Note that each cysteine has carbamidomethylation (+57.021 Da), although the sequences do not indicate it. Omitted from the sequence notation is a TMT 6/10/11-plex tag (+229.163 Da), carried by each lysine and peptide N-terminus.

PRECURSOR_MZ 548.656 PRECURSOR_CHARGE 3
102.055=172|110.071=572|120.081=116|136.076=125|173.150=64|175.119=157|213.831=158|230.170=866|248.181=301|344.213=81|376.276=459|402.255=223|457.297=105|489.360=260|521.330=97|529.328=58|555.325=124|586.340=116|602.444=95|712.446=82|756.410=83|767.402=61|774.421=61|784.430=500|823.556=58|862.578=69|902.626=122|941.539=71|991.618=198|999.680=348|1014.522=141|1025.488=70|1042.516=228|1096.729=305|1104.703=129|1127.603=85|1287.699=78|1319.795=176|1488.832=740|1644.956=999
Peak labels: E immonium (102.055) | intact tag (230.170) | y1 (376.276) | y2 (489.360) | b2-NH3 (555.325) | y3 (602.444) | b4-NH3 (767.402) | b4 (784.430) | a6 (1014.522) | b6-NH3 (1025.488) | b6 (1042.516)
Candidate: WRPDEEILK, 0.99
PTMs: only the fixed ones; Formula: C70[13C]8H124N16[15N]2O20; Calculated mass: 1642.9448 Da; Matched intensity: 34%; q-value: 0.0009; Measured neutral mass: 1642.946 Da

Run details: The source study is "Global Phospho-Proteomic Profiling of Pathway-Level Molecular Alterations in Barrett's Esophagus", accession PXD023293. The analysed material came from Homo sapiens. The sample: material: esophageal biopsy; multiplexed: Barrett's esophagus, paired adjacent normal and non-Barrett's control biopsies. Enzymatic digestion was performed using trypsin. Note that the instrument was Q Exactive HF-X. The peak lists were processed by MaxQuant, which moves fragments of known charge to their 1+ m/z.